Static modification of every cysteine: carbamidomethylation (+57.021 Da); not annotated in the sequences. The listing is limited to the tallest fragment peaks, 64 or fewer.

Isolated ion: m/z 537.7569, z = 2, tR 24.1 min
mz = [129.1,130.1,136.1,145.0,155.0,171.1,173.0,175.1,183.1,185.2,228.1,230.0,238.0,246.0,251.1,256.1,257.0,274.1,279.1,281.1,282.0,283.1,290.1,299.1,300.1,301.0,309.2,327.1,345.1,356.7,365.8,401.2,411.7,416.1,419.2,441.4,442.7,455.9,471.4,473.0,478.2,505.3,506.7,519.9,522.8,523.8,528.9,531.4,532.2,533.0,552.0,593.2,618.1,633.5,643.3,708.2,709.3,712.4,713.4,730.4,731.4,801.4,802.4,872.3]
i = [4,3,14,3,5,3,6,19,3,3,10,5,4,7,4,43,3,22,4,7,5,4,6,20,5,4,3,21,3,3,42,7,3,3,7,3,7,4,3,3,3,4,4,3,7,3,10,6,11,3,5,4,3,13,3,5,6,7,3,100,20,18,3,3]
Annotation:
m/z 145.0: a2
m/z 155.0: b2-H2O
m/z 173.0: b2
m/z 175.1: y1
m/z 246.0: a3
m/z 256.1: b3-H2O
m/z 274.1: b3
m/z 290.1: y2
m/z 327.1: b4-H2O
m/z 345.1: b4
m/z 365.8: y6 2+
m/z 419.2: y3
m/z 528.9: prec-H2O 2+
m/z 532.2: y4
m/z 633.5: y5
m/z 712.4: y6-H2O
m/z 730.4: y6
m/z 731.4: y6 iso1
m/z 801.4: y7
m/z 802.4: y7 iso1
Top hit: DGTAPTLEDR
Reliability: secure, 99%
Next best: none found
Formula: C43H71N13O19 | Calculated monoisotopic mass: 1073.4989 Da | Mass error: +0.3 ppm | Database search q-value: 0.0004 | From protein: AMP nucleosidase (amn, A0ABU5LNV1)

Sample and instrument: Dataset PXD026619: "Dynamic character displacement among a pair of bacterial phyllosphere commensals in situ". Organisms in this study: Rhizobium sp. Leaf68 and Sphingomonas sp. Leaf257. Digest: trypsin. Mass spectrometer: Orbitrap Fusion. Fragmentation method: HCD. Expect fragment mass errors of up to 0.5 m/z.